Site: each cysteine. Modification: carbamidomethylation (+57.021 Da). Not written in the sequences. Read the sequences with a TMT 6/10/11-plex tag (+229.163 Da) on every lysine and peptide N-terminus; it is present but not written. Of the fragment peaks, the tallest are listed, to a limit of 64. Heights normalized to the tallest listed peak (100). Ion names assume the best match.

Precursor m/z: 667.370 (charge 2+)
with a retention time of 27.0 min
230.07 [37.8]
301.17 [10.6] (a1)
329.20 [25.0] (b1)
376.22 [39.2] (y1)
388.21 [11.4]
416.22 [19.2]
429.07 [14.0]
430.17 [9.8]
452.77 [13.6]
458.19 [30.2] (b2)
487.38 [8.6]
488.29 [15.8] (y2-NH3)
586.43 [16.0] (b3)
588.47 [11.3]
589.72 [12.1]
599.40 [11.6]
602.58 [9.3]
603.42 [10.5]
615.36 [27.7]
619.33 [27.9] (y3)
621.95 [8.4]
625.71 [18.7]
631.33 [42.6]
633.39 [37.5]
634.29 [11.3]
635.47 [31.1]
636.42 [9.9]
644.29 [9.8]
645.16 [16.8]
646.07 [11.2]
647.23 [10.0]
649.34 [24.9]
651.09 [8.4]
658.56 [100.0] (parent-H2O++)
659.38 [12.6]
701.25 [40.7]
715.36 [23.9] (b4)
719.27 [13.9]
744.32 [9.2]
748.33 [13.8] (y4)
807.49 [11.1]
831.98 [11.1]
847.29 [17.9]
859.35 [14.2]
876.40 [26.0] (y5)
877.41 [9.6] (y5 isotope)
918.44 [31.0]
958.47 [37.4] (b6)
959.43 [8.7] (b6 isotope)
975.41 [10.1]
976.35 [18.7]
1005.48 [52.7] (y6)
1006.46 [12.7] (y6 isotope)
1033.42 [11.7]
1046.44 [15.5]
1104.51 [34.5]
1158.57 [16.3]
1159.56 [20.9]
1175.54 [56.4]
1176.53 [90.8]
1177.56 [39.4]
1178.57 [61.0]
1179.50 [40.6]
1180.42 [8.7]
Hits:
1. VEQENEK (very high)
Mods: only the fixed ones
Backbone bonds with an ion: 5 of 6
Taxon: Mus musculus

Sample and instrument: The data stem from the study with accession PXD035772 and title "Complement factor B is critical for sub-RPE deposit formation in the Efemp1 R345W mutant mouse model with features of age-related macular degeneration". Species sampled: Mus musculus. Proteolysis was carried out with trypsin. Spectra from Orbitrap Fusion Lumos, fragmentation method CID. The fragment scans are low resolution (about ±0.5 m/z).